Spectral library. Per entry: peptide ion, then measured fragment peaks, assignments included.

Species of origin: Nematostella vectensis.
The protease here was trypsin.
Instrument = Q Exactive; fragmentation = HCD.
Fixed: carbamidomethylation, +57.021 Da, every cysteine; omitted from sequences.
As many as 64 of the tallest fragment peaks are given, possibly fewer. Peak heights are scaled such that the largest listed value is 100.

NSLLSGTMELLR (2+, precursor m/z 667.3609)
> 97.936;5
> 100.720;5
> 101.071;6
> 102.056;4 <imm. E>
> 104.053;7 <imm. M>
> 110.071;9
> 120.081;32
> 129.066;5
> 129.102;23
> 136.076;39
> 143.081;7
> 143.118;4
> 147.113;5
> 156.077;4
> 157.061;9
> 159.077;4 <internal-GT>
> 159.092;16
> 173.129;12 <internal-SL-CO>
> 174.087;21 <a(2)>
> 175.119;27 <y(1)>
> 183.150;5
> 184.072;6 <b(2)-H2O>
> 187.071;5
> 199.180;14 <internal-LL-CO>
> 201.123;16 <internal-SL>
> 202.082;48 <b(2)>
> 211.144;4
> 215.139;4
> 227.175;8 <internal-LL>
> 228.134;6
> 229.155;11
> 233.129;7
> 234.145;4
> 238.119;5
> 242.150;6
> 262.120;4
> 269.161;7
> 279.097;5
> 279.145;8
> 287.171;13 <a(3)>
> 288.203;5 <y(2)>
> 297.156;37 <b(3)-H2O>
> 298.137;11 <b(3)-NH3>
> 303.214;7
> 315.166;83 <b(3)>
> 318.181;5
> 322.154;4
> 374.211;7
> 401.287;5 <y(3)>
> 428.251;7 <b(4)>
> 589.268;11
> 661.371;10 <y(5)>
> 702.388;6
> 762.412;5 <y(6)>
> 809.378;8
> 817.415;6
> 819.438;38 <y(7)>
> 888.460;5 <y(8)-H2O>
> 906.470;100 <y(8)>
> 908.465;18
> 1001.543;4 <y(9)-H2O>
> 1019.555;63 <y(9)>
> 1080.475;4
> 1132.634;12 <y(10)>
Estimated confidence: secure

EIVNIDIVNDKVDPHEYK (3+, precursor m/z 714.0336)
> 157.097;15
> 175.119;9
> 186.087;15
> 197.128;20
> 200.139;17 <internal-NI-CO>
> 201.123;13 <internal-ID-CO>
> 214.118;51 <internal-VN>
> 215.139;63 <a(2)>
> 225.123;8 <b(2)-H2O>
> 228.134;14 <internal-NI>
> 229.118;15 <internal-ID>
> 235.119;9 <internal-PH>
> 243.134;23 <b(2)>
> 285.156;7
> 299.207;32
> 310.175;12 <y(2)>
> 324.192;9 <b(3)-H2O>
> 333.190;8
> 343.161;10 <internal-NID>
> 356.229;8
> 364.161;8 <internal-PHE>
> 387.708;31
> 438.234;8 <b(4)-H2O>
> 442.227;8 <internal-VNID>
> 463.216;9
> 533.307;9
> 577.271;14
> 615.360;10
> 620.333;12
> 648.305;8
> 672.335;10 <y(11)++>
> 673.329;80 <y(5)>
> 677.357;26
> 686.393;21
> 728.875;11 <y(12)++>
> 774.410;100 <b(14)-NH3++>
> 786.387;24 <y(13)++>
> 788.360;8 <y(6)>
> 799.484;13
> 842.930;12 <y(14)++>
> 870.530;10
> 878.425;9
> 887.427;7 <y(7)>
> 894.447;8
> 899.448;15
> 899.948;20 <y(15)++>
> 903.465;12
> 906.433;21
> 925.423;14
> 949.483;14 <y(16)++>
> 978.447;11
> 1017.489;12
> 1020.003;10
> 1038.464;14
> 1070.593;7
> 1126.565;11
> 1164.561;10
> 1165.583;8
> 1225.633;9
> 1235.604;23
> 1244.591;8 <y(10)>
> 1343.665;8 <y(11)>
> 1348.684;8
> 1364.653;8
Estimated confidence: secure

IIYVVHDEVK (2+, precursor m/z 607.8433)
> 84.045;13 <imm. E-H2O>
> 84.081;41 <imm. K-NH3>
> 86.097;100 <imm. L/I>
> 101.071;16
> 102.055;7 <imm. E>
> 104.053;7
> 110.071;50 <imm. H>
> 120.081;8
> 129.102;82 <y(1)-H2O>
> 130.086;13 <y(1)-NH3>
> 136.076;25 <imm. Y>
> 143.118;7
> 147.113;23 <y(1)>
> 153.077;9
> 171.113;17
> 172.072;34
> 175.119;19
> 181.073;11
> 185.165;9
> 199.180;44 <a(2)>
> 216.098;6
> 226.119;8
> 227.175;21 <b(2)>
> 228.134;20
> 235.144;8
> 240.135;8
> 242.186;6
> 266.124;6
> 271.140;35
> 299.208;15
> 332.193;7
> 422.252;13
> 494.760;11 <y(8)++>
> 495.270;7
> 504.276;6
> 508.302;12
> 520.254;10
> 521.304;19
> 534.259;11
> 586.291;14
> 586.822;31
> 599.338;6
> 599.831;9
> 617.364;7
> 627.310;11 <y(5)>
> 629.381;6
> 706.432;12
> 726.377;12 <y(6)>
> 742.455;6
> 750.360;7
> 824.403;8
> 825.447;8 <y(7)>
> 832.445;7
> 842.403;6
> 843.462;13
> 844.459;23
> 859.487;6
> 873.438;9
> 889.471;21
> 902.491;7
> 958.560;12
> 972.502;10
> 988.509;22 <y(8)>
> 1087.593;9
Estimated confidence: secure

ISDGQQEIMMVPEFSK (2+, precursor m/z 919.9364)
> 129.102;21 <y(1)-H2O>
> 130.065;6
> 130.086;6 <y(1)-NH3>
> 136.076;22
> 147.113;13 <y(1)>
> 159.091;22
> 165.103;6
> 186.088;9
> 201.123;11 <b(2)>
> 216.098;6
> 226.156;6
> 227.102;10
> 234.145;11 <y(2)>
> 242.150;20
> 244.165;10
> 254.150;7
> 258.109;6
> 258.144;9
> 259.107;7
> 276.134;13
> 315.207;9
> 333.156;13
> 361.188;7
> 374.172;9 <internal-EIM>
> 376.186;11
> 381.214;17 <y(3)>
> 389.220;6
> 390.208;6
> 446.299;6
> 461.201;6 <internal-PEFS>
> 475.257;16
> 574.300;19
> 588.338;14
> 589.303;6 <y(5)-H2O>
> 603.309;11
> 607.309;100 <y(5)>
> 643.991;7
> 647.309;9
> 706.378;14 <y(6)>
> 758.336;8 <b(7)>
> 837.418;13 <y(7)>
> 843.407;6
> 843.910;7
> 877.520;7
> 878.379;13
> 903.486;6
> 947.461;6
> 961.426;7
> 964.979;10
> 965.479;16
> 968.455;20 <y(8)>
> 1025.425;7
> 1081.542;11 <y(9)>
> 1147.498;15
> 1148.526;6
> 1181.559;7
> 1210.591;7 <y(10)>
> 1211.500;18
> 1219.587;9
> 1246.594;8
> 1293.614;28
> 1310.556;12
> 1311.580;7
> 1394.673;7
Estimated confidence: secure

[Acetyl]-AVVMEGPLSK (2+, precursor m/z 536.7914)
> 84.045;9 <imm. E-H2O>
> 84.081;9 <imm. K-NH3>
> 86.097;100 <imm. L/I>
> 97.936;3
> 101.072;5
> 102.055;7 <imm. E>
> 104.053;10 <imm. M>
> 110.072;11
> 120.081;67
> 129.102;20 <y(1)-H2O>
> 130.086;4 <y(1)-NH3>
> 132.102;3
> 136.076;48
> 143.118;5
> 147.113;10 <y(1)>
> 150.058;9
> 155.082;3
> 155.118;4
> 157.098;9
> 157.134;3
> 159.092;5
> 171.113;4
> 171.149;7
> 173.129;5
> 175.119;4
> 183.150;5
> 185.129;5 <a(2)>
> 188.070;9
> 199.181;11
> 201.123;6
> 203.121;6
> 205.096;5
> 207.113;4
> 213.123;38 <b(2)>
> 215.139;5
> 227.176;7
> 233.165;5
> 234.145;7 <y(2)>
> 235.108;4
> 237.090;7
> 243.133;6
> 249.125;5
> 253.119;5
> 260.197;3
> 277.119;6
> 283.144;24
> 284.196;7 <a(3)>
> 288.203;4
> 299.062;4
> 311.139;5
> 312.191;14 <b(3)>
> 326.197;10
> 444.282;6 <y(4)>
> 501.303;14 <y(5)>
> 585.359;4
> 587.304;4
> 612.337;3 <y(6)-H2O>
> 630.348;12 <y(6)>
> 649.322;4
> 675.339;5
> 761.385;15 <y(7)>
> 762.401;15
> 804.385;6
> 860.449;5 <y(8)>
Estimated confidence: secure